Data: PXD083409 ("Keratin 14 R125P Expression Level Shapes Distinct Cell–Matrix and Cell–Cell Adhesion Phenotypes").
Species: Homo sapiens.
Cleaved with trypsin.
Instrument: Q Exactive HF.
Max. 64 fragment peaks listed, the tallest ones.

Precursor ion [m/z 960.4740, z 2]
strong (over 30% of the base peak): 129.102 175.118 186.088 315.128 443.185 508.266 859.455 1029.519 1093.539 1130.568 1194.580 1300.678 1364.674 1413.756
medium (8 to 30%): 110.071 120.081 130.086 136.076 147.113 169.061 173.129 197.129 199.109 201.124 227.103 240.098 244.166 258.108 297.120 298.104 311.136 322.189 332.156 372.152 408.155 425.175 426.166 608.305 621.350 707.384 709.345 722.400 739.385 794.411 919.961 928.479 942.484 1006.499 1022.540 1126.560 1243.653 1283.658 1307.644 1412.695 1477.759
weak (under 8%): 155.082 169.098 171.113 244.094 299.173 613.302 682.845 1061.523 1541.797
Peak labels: y11-CH4SO at 1300.678, y11 at 1364.674, y9-CH4SO at 1130.568, b2 at 186.088, b3 at 315.128, y9 at 1194.580, y6 at 859.455, y12-CH4SO at 1413.756, y1 at 175.118, b4 at 443.185, y3 at 508.266, y8 at 1093.539, imm(F) at 120.081, int. EQ at 258.108, y12 at 1477.759, y5 at 722.400, imm(H) at 110.071, y2 at 322.189, y4 at 621.350, precursor-CH4SO++ at 928.479, y10-CH4SO at 1243.653, int. EQ-H2O at 240.098, y10 at 1307.644, y12++ at 739.385, b3-NH3 at 298.104, int. NEQ at 372.152, b4-NH3 at 426.166, b2-NH3 at 169.061, b13 at 1412.695, y7 at 1006.499, y13-H2O++ at 794.411, b7-NH3 at 709.345, y12-CH4SO++ at 707.384, b3-H2O at 297.120, b4-H2O at 425.175, y11++ at 682.845, int. LG at 171.113, b6 at 613.302, int. NE at 244.094, int. QLG at 299.173
Match: ANEQLGLTSM[+15.9949]HTLWFR (0.99)
Mods: oxidation on M10; Elemental formula: C85H130N24O25S; Calculated mass: 1918.9360 Da; Error: -1.3 ppm; Bond coverage: 14 of 15; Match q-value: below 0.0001; Protein match: Peroxidasin homolog (PXDN, Q92626); Residues: 978-993; Precursor neutral mass: 1918.933 Da; Order not shown by the fragments: A1-N2